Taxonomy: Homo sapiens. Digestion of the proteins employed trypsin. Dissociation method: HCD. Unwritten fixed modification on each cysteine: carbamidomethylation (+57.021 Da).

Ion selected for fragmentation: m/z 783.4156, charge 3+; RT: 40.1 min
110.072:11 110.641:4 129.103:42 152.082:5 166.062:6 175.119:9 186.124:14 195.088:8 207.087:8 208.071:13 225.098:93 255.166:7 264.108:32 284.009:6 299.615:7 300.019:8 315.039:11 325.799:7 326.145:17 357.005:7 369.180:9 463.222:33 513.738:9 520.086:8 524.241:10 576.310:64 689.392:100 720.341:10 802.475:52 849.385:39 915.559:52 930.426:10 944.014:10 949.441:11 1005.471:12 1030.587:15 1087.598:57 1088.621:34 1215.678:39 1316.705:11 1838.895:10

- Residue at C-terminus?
  R, that is, arginine.

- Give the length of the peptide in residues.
  22 residues long.

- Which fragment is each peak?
  110.072 → imm(H)
175.119 → y1
186.124 → internal GK
195.088 → internal HG
207.087 → b2-H2O
225.098 → b2
326.145 → b3
463.222 → y4
576.310 → y5
689.392 → y6
720.341 → b7
802.475 → y7
849.385 → b8
915.559 → y8
1005.471 → b10
1030.587 → y9
1087.598 → y10

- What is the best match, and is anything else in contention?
  SHTHGSLEVGKQGDLIIINSSR (99%)